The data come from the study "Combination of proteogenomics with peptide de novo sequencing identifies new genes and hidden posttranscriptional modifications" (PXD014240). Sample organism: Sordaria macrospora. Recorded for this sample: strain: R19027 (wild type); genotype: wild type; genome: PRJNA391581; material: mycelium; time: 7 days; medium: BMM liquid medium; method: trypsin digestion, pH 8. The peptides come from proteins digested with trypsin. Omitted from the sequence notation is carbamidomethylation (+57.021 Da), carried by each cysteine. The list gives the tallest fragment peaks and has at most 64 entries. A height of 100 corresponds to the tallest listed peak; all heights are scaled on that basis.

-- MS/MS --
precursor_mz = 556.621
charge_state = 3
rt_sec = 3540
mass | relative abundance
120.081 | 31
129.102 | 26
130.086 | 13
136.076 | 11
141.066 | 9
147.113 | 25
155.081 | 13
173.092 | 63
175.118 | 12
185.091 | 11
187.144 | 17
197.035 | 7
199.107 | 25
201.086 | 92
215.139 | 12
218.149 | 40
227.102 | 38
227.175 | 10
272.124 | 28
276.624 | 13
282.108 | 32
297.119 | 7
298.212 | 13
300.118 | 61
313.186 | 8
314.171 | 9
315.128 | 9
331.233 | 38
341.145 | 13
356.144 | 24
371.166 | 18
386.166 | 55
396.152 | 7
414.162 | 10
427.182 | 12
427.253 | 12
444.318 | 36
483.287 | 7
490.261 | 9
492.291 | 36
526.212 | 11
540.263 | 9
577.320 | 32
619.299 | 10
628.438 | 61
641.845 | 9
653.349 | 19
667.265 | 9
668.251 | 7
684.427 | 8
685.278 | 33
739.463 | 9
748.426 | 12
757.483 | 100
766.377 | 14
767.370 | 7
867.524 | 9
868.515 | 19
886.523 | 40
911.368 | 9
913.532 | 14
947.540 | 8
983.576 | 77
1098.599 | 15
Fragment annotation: 129.102 y1-H2O+ | 130.086 y1-NH3+ | 147.113 y1+ | 173.092 a2+ | 185.091 PS internal | 199.107 PE-CO internal | 201.086 b2+ | 218.149 y2+ | 227.102 PE internal | 227.175 LL internal | 272.124 b3+ | 282.108 PSD-H2O internal | 297.119 EAN-H2O internal | 298.212 ALL internal | 300.118 PSD internal | 314.171 EAL internal | 315.128 EAN internal | 331.233 y3+ | 356.144 PEE internal | 386.166 b4+ | 414.162 NPSD internal | 427.182 PEEA internal | 427.253 EALL internal | 444.318 y4+ | 483.287 y9-H2O++ | 492.291 y9++ | 526.212 PSDPE internal | 540.263 PEEAL internal | 628.438 y6+ | 641.845 y12++ | 653.349 PEEALL internal | 667.265 b7-H2O+ | 668.251 b7-NH3+ | 685.278 b7+ | 739.463 y7-H2O+ | 757.483 y7+ | 868.515 y8-H2O+ | 886.523 y8+ | 911.368 b9+ | 983.576 y9+ | 1098.599 y10+
First choice: AEANPSDPEEALLLAK (0.99)
Elemental formula: C72H118N18O27
Bonds covered: 12 of 15
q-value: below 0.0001
Observed mass: 1666.841 Da